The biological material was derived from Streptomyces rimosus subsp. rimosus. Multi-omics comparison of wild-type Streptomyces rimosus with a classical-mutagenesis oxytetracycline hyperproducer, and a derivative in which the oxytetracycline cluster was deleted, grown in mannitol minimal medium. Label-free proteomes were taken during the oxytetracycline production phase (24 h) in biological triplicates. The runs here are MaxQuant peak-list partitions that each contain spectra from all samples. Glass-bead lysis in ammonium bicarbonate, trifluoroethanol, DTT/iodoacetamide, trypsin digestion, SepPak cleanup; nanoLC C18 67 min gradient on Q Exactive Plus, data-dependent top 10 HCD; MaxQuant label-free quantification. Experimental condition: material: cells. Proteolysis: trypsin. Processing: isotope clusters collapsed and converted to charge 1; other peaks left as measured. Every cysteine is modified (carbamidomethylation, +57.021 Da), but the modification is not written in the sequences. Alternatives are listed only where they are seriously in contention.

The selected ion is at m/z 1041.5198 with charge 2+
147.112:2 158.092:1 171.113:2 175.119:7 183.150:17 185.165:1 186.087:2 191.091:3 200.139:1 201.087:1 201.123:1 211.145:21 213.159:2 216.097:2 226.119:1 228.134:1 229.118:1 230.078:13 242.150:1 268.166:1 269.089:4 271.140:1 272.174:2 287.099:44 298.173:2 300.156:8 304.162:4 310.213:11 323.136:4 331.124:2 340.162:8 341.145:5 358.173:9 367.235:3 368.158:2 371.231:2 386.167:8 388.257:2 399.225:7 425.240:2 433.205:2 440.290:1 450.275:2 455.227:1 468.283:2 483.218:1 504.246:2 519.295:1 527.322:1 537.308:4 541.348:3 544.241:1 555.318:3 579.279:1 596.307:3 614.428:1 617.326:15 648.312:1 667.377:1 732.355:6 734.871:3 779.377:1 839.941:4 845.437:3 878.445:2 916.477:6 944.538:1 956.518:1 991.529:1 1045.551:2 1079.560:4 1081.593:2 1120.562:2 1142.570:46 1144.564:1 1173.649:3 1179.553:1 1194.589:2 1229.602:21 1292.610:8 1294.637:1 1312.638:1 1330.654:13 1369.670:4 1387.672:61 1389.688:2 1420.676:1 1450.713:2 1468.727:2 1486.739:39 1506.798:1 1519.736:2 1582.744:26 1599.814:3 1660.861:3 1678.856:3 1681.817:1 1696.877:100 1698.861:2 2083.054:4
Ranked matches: {"DNGVPIVGTSPEAIDLAEER": "secure"}
Mods: none; Formula: C88H144N24O34; Theoretical neutral mass: 2081.0277 Da; Mass error: -1.3 ppm; Backbone bonds with an ion: 17 of 19; From protein: Carbamoyl phosphate synthase large chain (carB, A0ABY3ZFN0); Location: 659-678; Organism: Streptomyces rimosus
Assignments:
158.092: y1-NH3
175.119: y1
183.150: int PI-CO
185.165: int IV-CO
201.087: int EA
201.123: int ID-CO
211.145: int PI
213.159: int IV
229.118: int ID
230.078: b2
269.089: b3-H2O
271.140: int NGV
287.099: b3
300.156: int AID
304.162: y2
310.213: int VPI
358.173: a4
367.235: int GVPI
368.158: b4-H2O
371.231: int IVGT
386.167: b4
433.205: y3
455.227: a5
468.283: int PIVGT
483.218: b5
504.246: y4
555.318: int PIVGTS
579.279: b6-NH3
596.307: b6
617.326: y5
732.355: y6
734.871: y14-H2O²⁺
839.941: y16-H2O²⁺
845.437: y7
916.477: y8
1142.570: y10
1229.602: y11
1312.638: y12-H2O
1330.654: y12
1369.670: y13-H2O
1387.672: y13
1468.727: y14-H2O
1486.739: y14
1599.814: y15
1678.856: y16-H2O
1696.877: y16